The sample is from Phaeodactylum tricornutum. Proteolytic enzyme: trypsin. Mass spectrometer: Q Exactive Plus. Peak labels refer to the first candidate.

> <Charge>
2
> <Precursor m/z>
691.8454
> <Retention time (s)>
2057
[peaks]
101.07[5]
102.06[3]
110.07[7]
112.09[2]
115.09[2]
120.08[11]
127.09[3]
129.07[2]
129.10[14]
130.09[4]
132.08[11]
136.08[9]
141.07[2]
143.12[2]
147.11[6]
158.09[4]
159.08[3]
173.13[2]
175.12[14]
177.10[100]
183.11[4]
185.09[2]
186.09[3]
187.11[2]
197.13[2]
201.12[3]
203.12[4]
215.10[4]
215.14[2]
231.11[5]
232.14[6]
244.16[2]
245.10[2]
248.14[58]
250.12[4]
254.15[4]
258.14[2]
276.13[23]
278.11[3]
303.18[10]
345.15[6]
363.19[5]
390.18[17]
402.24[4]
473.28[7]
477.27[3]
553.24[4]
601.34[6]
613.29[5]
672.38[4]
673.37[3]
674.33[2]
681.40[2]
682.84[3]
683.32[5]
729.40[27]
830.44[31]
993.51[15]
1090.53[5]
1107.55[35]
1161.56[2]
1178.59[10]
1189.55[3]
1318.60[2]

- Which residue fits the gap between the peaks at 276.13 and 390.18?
  Between the peaks lies a gap of 114.05, matching asparagine (N), for which the residue mass is 114.04.

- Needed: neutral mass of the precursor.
  The value is 1381.676 Da, the product of (m/z − 1.00728) and 2.

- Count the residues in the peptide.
  The peptide has 13 residues.

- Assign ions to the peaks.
  101.07 (immonium Q), 112.09 (immonium R-NH3), 120.08 (immonium F), 129.07 (int GA), 136.08 (immonium Y), 141.07 (int TG-H2O), 158.09 (y1-NH3), 159.08 (int TG), 175.12 (y1), 177.10 (a1), 186.09 (int AN), 232.14 (y2), 248.14 (a2), 250.12 (int NY-CO), 276.13 (b2), 278.11 (int NY), 303.18 (y3), 390.18 (b3), 402.24 (y4), 473.28 (y5), 553.24 (b4), 601.34 (y6), 672.38 (y7), 682.84 (parent-H2O^2), 683.32 (parent-NH3^2), 729.40 (y8), 830.44 (y9), 993.51 (y10), 1090.53 (y11-NH3), 1107.55 (y11), 1161.56 (y12-NH3), 1178.59 (y12)

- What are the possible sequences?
  [Carbamidomethyl]-FANYTGAQAVAGR - fairly high, 85%; or other - very low, 15%

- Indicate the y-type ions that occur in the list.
  y1, y2, y3, y4, y5, y6, y7, y8, y9, y10, y11 and y12.

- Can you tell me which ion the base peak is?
  The ion a1 gives the peak at m/z 177.10; it corresponds to the first residue (F), charge 1+, minus CO.

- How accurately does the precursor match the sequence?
  The theoretical value, m/z 691.8442, yields a relative error of +1.7 ppm.